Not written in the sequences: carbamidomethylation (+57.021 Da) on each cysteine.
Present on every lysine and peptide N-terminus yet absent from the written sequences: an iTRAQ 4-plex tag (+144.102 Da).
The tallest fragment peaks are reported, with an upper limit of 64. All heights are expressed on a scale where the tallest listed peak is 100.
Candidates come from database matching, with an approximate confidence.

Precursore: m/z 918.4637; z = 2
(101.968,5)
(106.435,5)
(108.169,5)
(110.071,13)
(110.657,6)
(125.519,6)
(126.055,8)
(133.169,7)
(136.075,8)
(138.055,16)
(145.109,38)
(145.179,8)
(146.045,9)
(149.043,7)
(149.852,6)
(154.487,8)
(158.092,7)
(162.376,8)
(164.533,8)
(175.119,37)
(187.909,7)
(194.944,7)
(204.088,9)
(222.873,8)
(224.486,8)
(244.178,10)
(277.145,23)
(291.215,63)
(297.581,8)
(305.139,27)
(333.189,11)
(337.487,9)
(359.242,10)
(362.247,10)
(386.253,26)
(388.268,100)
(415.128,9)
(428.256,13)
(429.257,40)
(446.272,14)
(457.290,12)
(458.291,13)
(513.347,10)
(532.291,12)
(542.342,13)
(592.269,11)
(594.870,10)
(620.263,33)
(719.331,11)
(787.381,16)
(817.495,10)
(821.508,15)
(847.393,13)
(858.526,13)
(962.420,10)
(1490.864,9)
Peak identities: y1 +K = 291.215, y2 +P = 388.268, b1 +C = 305.139, b3 +WE = 620.263, b4 +V = 719.331, b5 +Q = 847.393, b6 +D = 962.420, a1 = 277.145, a3 = 592.269, intact tag = 145.109
Candidate: CWEVQDSGQTIPK
Posterior probability: 0.99
Chemical formula: C74[13C]6H126N20[15N]2O25S | Monoisotopic mass: 1834.9127 Da | Error: +0.1 ppm | Share of listed intensity explained: 39% | Bonds covered: 7 of 12 | Precursor neutral mass: 1834.913 Da | Residues the ladder does not order: W2-E3, S7-I11

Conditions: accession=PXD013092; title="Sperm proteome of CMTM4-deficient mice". The sample comes from Mus musculus. Sample conditions: material: sperm; itraq mix: Cmtm4 knockout and wild type. Proteolysis was carried out with trypsin. Acquisition instrument: Q Exactive.